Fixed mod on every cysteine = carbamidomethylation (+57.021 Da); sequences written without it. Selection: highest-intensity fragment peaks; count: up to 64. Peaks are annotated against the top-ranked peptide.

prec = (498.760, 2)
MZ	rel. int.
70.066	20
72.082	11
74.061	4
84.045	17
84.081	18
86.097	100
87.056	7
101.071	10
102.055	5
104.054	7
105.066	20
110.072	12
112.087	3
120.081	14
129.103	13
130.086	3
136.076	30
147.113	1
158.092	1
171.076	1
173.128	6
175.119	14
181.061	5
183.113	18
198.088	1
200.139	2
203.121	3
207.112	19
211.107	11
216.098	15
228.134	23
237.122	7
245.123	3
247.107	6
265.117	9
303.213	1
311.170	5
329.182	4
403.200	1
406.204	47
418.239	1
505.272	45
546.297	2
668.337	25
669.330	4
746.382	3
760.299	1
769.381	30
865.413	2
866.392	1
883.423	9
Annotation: y1 (175.12) | y4 (406.20) | y5 (505.27) | y6 (668.34) | y7 (769.38) | y8 (883.42) | b2 (228.13) | b3 (329.18) | y1-NH3 (158.09) | y2-NH3 (245.12) | y8-H2O (865.41) | y8-NH3 (866.39) | b2-NH3 (211.11) | b3-H2O (311.17) | a2 (200.14) | int NT-H2O (198.09) | int NT (216.10) | int TY-CO (237.12) | int TY-H2O (247.11) | int TY (265.12) | imm V (72.08) | imm T (74.06) | imm L/I (86.10) | imm N (87.06) | imm R-NH3 (112.09) | imm Y (136.08)
Top candidate: LNTYVGSSR - 99%
Formula: C42H69N13O15
Theoretical neutral mass: 995.5036 Da
Explained intensity: 67%
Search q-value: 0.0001
Observed mass: 995.505 Da
Residues the ladder does not order: G6-S8

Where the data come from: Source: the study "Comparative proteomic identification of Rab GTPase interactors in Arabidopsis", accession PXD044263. Taxonomy: Arabidopsis thaliana. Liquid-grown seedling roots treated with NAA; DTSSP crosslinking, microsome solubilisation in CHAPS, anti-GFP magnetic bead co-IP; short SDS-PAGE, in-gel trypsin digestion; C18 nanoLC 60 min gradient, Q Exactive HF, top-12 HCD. Sample conditions: strain: Col-0; material: roots; treatment: naphthyl acetic acid; dose: 5 µM; time: 3 days after treatment (17 days growth); medium: 0.3x Murashige and Skoog, 1% sucrose, liquid; extract: anti-GFP co-immunoprecipitation of crosslinked microsomes. Digestion protease: trypsin.